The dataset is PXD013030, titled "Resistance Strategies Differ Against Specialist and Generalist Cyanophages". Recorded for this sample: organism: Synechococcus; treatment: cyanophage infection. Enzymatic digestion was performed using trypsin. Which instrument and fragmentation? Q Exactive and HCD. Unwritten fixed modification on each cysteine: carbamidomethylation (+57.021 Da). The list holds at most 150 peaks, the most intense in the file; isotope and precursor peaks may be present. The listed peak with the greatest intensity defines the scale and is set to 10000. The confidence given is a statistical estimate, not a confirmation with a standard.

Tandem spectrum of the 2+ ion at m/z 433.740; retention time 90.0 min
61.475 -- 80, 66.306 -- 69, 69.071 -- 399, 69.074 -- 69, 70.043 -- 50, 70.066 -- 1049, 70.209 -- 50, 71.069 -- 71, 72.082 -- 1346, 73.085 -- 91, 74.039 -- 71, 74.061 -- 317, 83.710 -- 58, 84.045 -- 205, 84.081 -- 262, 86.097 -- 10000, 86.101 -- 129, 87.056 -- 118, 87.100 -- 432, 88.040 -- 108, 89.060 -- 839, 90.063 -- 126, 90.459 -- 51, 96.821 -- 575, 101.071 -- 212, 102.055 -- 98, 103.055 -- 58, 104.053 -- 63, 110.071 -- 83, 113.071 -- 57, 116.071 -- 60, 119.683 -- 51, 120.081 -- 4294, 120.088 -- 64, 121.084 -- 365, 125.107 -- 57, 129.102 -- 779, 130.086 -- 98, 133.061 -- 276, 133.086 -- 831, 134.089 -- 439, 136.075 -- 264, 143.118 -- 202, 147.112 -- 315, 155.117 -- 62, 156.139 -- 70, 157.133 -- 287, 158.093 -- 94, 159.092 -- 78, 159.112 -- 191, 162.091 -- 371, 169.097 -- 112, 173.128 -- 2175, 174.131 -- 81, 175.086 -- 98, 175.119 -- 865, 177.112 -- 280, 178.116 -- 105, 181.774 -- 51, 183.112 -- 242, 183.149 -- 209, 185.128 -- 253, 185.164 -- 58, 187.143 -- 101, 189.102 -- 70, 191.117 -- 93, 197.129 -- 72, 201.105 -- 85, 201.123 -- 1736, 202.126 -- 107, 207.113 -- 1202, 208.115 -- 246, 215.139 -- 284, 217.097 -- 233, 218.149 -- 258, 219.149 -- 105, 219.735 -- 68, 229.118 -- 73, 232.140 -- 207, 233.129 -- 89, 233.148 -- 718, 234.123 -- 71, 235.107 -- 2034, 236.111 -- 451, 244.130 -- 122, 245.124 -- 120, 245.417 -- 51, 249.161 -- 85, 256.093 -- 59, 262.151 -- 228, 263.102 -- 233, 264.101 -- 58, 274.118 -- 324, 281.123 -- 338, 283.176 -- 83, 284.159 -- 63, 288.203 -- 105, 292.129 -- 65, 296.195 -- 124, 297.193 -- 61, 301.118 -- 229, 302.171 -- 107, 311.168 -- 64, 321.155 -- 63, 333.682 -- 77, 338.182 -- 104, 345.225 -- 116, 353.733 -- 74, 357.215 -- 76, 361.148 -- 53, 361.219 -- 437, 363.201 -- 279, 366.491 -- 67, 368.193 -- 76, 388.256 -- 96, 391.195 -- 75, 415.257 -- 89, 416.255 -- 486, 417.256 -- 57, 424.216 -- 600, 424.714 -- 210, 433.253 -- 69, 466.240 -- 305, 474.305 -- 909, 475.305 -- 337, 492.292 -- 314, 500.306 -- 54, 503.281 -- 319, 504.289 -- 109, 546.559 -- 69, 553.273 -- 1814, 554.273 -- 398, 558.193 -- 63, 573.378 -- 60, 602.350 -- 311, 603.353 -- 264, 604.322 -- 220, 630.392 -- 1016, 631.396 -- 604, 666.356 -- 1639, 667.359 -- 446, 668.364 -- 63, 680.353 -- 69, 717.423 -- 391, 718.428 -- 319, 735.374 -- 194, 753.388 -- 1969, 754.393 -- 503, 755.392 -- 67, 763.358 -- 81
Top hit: ISLSQYR (0.99)
Monoisotopic mass: 865.4658 Da | Explained intensity: 42% | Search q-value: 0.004 | Specificity: one end was not made by the enzyme | Stretches of unproven order: none
Annotated peaks: 175.119: y1 | 338.182: y2 | 466.240: y3 | 553.273: y4 | 666.356: y5 | 333.682: y5++ | 753.388: y6 | 201.123: b2 | 158.093: y1-NH3 | 321.155: y2-NH3 | 735.374: y6-H2O | 368.193: y6-H2O++ | 183.112: b2-H2O | 296.195: b3-H2O | 173.128: a2 | 292.129: internal-QY | 84.045: immonium Q-NH3 | 86.097: immonium L/I | 101.071: immonium Q | 136.075: immonium Y | 87.100: immonium L/I iso1 | 174.131: a2 iso1 | 202.126: b2 iso1 | 554.273: y4 iso1 | 667.359: y5 iso1 | 668.364: y5 iso2 | 754.393: y6 iso1 | 755.392: y6 iso2